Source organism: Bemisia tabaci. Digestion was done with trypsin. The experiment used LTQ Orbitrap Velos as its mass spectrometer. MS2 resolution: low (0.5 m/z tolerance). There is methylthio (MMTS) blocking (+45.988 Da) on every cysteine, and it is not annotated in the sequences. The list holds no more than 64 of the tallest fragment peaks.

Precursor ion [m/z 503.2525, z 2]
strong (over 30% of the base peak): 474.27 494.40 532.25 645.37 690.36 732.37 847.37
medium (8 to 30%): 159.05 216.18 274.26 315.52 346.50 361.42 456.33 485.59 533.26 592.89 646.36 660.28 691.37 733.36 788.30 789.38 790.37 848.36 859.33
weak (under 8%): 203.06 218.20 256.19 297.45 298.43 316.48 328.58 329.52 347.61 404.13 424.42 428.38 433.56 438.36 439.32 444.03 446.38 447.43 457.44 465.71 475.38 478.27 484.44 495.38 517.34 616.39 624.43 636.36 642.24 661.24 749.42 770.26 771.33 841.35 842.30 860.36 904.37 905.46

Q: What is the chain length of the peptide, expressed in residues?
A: Its length is 9 residues.

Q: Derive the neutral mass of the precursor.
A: Neutral mass: 1004.490 Da; formula: (m/z − 1.00728) × 2.

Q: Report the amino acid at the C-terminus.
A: That is lysine (K).

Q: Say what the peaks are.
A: 218.20 is y2 | 256.19 is b3-H2O | 274.26 is b3 | 474.27 is b5 | 475.38 is b5 isotope | 494.40 is parent-H2O^2 | 532.25 is y4 | 533.26 is y4 isotope | 642.24 is b6-H2O | 645.37 is y5 | 646.36 is y5 isotope | 660.28 is b6 | 661.24 is b6 isotope | 732.37 is y6 | 733.36 is y6 isotope | 770.26 is b7-H2O | 788.30 is b7 | 841.35 is b8-H2O | 847.37 is y7 | 848.36 is y7 isotope | 859.33 is b8 | 860.36 is b8 isotope | 904.37 is y8 | 905.46 is y8 isotope

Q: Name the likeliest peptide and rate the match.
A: TGDSLWQAK [0.99]

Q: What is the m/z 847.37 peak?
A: The peak at m/z 847.37 is assigned to y7, which represents the last 7 residues (DSLWQAK), charge 1+.

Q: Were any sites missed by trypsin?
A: No, none.